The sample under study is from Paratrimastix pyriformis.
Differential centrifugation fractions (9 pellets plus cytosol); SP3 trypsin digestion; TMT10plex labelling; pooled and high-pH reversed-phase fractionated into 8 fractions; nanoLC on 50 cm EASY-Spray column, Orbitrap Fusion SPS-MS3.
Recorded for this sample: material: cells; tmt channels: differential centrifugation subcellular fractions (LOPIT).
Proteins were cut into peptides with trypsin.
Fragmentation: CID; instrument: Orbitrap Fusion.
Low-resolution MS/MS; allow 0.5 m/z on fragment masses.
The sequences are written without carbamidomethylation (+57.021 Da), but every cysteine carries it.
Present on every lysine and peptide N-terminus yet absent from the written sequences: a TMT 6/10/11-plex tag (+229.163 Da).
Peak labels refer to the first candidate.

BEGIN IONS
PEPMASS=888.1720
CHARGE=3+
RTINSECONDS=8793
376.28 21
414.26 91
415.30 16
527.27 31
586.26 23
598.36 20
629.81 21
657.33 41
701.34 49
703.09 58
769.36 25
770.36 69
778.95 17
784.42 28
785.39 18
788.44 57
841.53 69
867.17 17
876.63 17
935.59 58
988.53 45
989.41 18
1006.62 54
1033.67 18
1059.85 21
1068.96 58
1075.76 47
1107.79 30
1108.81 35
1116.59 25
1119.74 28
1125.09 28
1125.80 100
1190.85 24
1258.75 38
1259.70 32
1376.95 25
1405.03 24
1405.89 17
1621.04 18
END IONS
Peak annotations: 414.26 (y4); 527.27 (y5 +L); 598.36 (y6 +A); 1107.79 (y11); 1405.03 (y14 +PEA); 703.09 (y14^2); 784.42 (b5); 1258.75 (b10); 629.81 (b10^2); 1068.96 (b19^2); 1125.09 (b20^2 +L); 769.36 (b13-H2O^2); 988.53 (b17-H2O^2); 1059.85 (b19-H2O^2); 1116.59 (b20-H2O^2 or b20-NH3^2); 415.30 (y4 iso1); 785.39 (b5 iso1); 1259.70 (b10 iso1); 1405.89 (y14 iso1)
ID: LQTLVTQSGTPEAPLDLAALPAAR (0.90)
Molecular formula: C115[13C]4H201N30[15N]O37 | Calculated mass: 2661.4904 Da